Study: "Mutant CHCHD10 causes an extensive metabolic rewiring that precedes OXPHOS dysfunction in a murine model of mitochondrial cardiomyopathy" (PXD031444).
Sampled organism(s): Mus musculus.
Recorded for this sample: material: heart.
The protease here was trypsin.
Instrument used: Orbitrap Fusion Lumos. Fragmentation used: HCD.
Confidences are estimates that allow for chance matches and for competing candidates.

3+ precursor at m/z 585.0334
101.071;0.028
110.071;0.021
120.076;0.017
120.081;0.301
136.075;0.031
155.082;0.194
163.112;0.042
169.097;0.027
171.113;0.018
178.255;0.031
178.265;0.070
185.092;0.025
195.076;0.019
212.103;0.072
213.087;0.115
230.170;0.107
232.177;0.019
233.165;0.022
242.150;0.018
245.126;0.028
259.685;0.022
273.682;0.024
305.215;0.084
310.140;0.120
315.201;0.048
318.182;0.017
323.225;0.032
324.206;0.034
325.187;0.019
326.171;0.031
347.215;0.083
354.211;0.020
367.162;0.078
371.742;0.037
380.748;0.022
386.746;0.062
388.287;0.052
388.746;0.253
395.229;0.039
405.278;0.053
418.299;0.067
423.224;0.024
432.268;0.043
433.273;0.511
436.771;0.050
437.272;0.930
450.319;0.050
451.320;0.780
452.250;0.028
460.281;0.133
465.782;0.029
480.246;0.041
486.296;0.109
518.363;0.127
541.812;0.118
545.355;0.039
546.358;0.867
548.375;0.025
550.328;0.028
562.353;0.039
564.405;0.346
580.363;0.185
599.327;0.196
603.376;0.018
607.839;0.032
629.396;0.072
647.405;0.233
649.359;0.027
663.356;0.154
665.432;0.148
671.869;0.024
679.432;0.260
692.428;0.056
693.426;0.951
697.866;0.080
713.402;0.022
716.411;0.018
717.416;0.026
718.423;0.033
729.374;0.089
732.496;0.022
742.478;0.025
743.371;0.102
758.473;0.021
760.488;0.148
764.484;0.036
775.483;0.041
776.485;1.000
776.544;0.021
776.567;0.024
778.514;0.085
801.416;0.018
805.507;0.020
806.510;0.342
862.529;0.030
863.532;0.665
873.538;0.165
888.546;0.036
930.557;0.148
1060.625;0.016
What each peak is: y1 +K(tmtpro) 451.320; y2 +E 580.363; y4 +AL 764.484; y5²⁺ +T 433.273; b1 +(tmtpro)-L 418.299; b2 +Q 546.358; b3 +T 647.405; b4 +L 760.488; b5 +Q 888.546; b7 +TA 1060.625; y2-H2O 562.353; b3-H2O 629.396; b4-H2O 742.478; a2 518.363; a4 732.496; immonium Q 101.071; whole tag 305.215
Candidates:
  (tmtpro)-LQTLQTALEK(tmtpro): 0.90
Modifications: a TMTpro tag on the N-terminus and a TMTpro tag on K10
Elemental formula: C66[13C]14H139N15[15N]4O23
Precursor error: +8.1 ppm
Bonds covered: 9 of 9
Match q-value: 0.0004
Protein: Homeobox protein cut-like 1 (Cux1, P53564)
Observed mass: 1752.078 Da